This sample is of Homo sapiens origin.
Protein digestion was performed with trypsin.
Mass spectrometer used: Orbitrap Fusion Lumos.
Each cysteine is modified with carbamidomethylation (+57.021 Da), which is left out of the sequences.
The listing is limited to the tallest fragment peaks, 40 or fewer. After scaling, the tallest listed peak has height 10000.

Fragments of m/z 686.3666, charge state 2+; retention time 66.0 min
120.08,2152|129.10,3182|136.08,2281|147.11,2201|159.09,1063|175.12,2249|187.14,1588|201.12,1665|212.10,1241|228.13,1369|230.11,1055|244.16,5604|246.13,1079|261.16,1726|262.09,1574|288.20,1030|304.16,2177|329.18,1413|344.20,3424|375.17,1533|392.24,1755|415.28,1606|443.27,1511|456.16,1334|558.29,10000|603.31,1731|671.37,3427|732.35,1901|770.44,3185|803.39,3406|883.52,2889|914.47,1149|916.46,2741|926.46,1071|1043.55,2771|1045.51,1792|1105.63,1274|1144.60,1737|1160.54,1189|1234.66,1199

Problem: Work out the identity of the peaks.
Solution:
y1 147.11
y2 261.16
y5 558.29
y6 671.37
y7 770.44
y8 883.52
y9 1043.55
y10 1144.60
b3 228.13
b4 329.18
y1-H2O 129.10
internal-TCI 375.17

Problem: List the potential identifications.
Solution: AGVTCIVLPAENK, probability 99%
Likely also present: NPDELAEALDER (2+, m/z 686.32): y1 175.12, b2 212.10, y2 304.16, y5 603.31, y6 732.35, y7 803.39, y9 1045.51, y10 1160.54